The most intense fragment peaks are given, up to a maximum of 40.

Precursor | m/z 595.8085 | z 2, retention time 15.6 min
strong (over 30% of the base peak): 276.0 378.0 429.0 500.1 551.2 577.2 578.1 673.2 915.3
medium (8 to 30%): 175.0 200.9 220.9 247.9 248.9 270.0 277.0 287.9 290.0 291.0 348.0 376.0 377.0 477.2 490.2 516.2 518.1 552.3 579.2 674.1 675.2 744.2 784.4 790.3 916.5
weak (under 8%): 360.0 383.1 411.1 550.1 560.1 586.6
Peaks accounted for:
175.0 y1 +R
276.0 y2 +T
490.2 y4 +VD
790.3 y7 +DGK
560.1 y10 2+ +ETV
200.9 b2 +AE
516.2 b5 +TVD
915.3 b9
383.1 b4-H2O
586.6 parent-H2O 2+
Ranking:
#1 AETVDGKVDTR, confident, 99%
Elemental formula: C48H83N15O20 | Precursor error: +7.2 ppm | Backbone bonds with an ion: 7 of 10 | Protein's organism: Escherichia coli | Stretches of unproven order: T3-V4, G6-K7, V8-D9

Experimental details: Sample origin: Escherichia coli. The sample: material: cells. The digestion used trypsin. Fragmentation: CID; instrument: LTQ Orbitrap Elite. Fragment m/z values are accurate only to about 0.5.